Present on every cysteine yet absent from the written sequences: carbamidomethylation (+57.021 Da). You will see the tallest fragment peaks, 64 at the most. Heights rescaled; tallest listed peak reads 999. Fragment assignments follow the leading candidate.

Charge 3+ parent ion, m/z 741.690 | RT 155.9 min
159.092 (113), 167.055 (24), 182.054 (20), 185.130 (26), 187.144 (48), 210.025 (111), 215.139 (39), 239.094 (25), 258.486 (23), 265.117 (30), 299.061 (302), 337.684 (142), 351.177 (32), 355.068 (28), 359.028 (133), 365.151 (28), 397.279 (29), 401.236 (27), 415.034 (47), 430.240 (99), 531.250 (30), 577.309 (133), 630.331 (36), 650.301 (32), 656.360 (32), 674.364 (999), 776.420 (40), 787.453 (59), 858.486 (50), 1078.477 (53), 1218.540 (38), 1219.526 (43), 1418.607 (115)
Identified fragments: 430.240 [y4+], 577.309 [y5+], 674.364 [y6+], 337.684 [y6++], 787.453 [y7+], 858.486 [y8+], 1078.477 [b9+], 656.360 [y6-H2O+], 1418.607 [b12-H2O+], 265.117 [a2+], 185.130 [internal AI], 159.092 [immonium W]
Candidate: EYFLEHMGAWTAIPFGTPR
Estimated confidence: high
Elemental formula: C105H147N25O27S; Calculated monoisotopic mass: 2222.0619 Da; Share of listed intensity explained: 62%; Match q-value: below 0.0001; Species: Caenorhabditis elegans

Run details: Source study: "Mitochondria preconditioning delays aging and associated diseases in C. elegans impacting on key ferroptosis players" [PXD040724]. Species: Caenorhabditis elegans. The sample: material: whole worms; extract: tryptic digest of worm lysate. Proteins were subjected to digestion with trypsin. Run on Q Exactive.